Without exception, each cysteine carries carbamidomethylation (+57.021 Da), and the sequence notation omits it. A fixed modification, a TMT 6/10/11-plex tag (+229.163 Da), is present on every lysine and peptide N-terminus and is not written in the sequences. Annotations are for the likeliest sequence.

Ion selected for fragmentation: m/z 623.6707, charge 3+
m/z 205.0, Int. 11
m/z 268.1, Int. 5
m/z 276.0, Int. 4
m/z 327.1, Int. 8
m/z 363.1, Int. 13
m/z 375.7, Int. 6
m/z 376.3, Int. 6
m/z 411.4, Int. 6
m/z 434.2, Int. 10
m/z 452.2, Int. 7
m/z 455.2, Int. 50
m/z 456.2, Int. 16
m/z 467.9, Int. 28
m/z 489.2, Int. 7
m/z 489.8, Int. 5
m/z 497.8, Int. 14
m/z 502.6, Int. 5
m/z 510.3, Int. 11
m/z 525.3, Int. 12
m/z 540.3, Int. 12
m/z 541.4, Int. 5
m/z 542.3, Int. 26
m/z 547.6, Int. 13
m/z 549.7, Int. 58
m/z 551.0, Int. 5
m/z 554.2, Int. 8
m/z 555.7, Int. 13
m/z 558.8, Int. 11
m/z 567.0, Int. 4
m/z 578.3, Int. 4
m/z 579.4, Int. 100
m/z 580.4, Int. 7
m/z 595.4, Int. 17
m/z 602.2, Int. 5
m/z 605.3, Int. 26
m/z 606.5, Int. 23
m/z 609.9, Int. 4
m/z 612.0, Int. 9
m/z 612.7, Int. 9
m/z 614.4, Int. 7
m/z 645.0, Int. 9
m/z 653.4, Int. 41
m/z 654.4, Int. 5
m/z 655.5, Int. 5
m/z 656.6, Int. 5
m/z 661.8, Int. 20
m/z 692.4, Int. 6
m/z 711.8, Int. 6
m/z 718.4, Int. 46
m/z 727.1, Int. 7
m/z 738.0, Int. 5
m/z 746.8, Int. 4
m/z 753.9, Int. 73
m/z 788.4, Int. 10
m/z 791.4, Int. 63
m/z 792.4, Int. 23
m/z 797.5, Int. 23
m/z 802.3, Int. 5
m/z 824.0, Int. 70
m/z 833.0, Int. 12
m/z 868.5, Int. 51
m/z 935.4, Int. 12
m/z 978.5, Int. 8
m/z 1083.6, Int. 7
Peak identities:
mz,ion
205.0,y2
276.0,y3
363.1,y4
434.2,y5
467.9,b8^2
540.3,b4
541.4,b4 13C
547.6,b9^2
605.3,b10^2
653.4,b5
654.4,b5 13C
661.8,b11^2
718.4,b12^2
753.9,b13^2
788.4,b14-18^2
797.5,b14^2
824.0,b15-18^2
833.0,b15^2
868.5,b16^2
935.4,y9
Candidate sequences:
* APAALPALCDLLASAAD (good)
Monoisotopic mass: 1867.9916 Da | Precursor mass error: -0.7 ppm | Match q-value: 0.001 | Protein match: Importin-4 (IPO4, Q8TEX9) | Residues: 34-50 | Observed mass: 1867.990 Da | Specificity: one end was not made by the enzyme | Stretches of unproven order: A1-A4, P6-L8

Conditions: The biological material was derived from Homo sapiens. Recorded for this sample: fraction: 18. The protease used was trypsin. The instrument was Orbitrap Fusion Lumos, and the fragmentation method was CID. Fragment tolerance: 0.5 m/z.